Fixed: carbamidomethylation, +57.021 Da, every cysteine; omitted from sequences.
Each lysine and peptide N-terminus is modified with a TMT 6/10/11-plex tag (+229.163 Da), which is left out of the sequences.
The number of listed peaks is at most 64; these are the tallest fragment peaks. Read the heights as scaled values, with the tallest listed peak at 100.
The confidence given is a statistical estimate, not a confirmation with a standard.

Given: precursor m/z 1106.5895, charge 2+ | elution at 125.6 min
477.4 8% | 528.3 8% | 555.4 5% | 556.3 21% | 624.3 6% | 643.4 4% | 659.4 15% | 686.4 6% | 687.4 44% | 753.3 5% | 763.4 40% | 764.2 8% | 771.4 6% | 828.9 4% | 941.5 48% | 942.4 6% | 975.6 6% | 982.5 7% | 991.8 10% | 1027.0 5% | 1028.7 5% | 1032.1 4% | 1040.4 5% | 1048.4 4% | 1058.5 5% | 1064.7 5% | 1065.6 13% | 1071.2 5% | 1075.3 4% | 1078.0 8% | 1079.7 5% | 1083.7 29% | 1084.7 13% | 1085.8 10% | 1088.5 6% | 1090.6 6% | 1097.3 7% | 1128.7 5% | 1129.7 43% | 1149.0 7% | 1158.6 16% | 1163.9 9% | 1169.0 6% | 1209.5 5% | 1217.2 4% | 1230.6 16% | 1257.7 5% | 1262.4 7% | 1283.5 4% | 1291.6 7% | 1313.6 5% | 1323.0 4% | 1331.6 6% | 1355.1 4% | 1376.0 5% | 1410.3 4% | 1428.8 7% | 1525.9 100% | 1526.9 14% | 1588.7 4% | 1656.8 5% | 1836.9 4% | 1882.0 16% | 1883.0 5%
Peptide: TPQMPPTTPSSSFFTK
Chance of being right: 0.99
Molecular formula: C95[13C]8H160N20[15N]2O29S
Calculated mass: 2211.1651 Da
Precursor error: -0.3 ppm
Share of listed intensity explained: 68%
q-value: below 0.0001
Taxon: Homo sapiens
Neutral mass: 2211.164 Da
Assigned peaks:
  477.4 y2
  528.3 a3
  556.3 b3
  624.3 y3
  659.4 a4
  687.4 b4
  763.4 y12^2+
  771.4 y4
  828.9 y13^2+
  941.5 y15^2+
  982.5 b7
  1065.6 b8-18
  1083.7 b8
  1084.7 b8 M+1
  1129.7 y8
  1230.6 y9
  1313.6 y10-18
  1331.6 y10
  1428.8 y11
  1525.9 y12
  1526.9 y12 M+1
  1588.7 b13
  1656.8 y13
  1836.9 b15
  1882.0 y15
  1883.0 y15 M+1

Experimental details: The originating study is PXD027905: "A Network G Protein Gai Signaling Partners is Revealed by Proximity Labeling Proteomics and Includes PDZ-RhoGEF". Source species: Homo sapiens. The digesting enzyme was trypsin. Fragment spectra were generated by CID and measured on Orbitrap Fusion. Fragment m/z values are accurate only to about 0.5.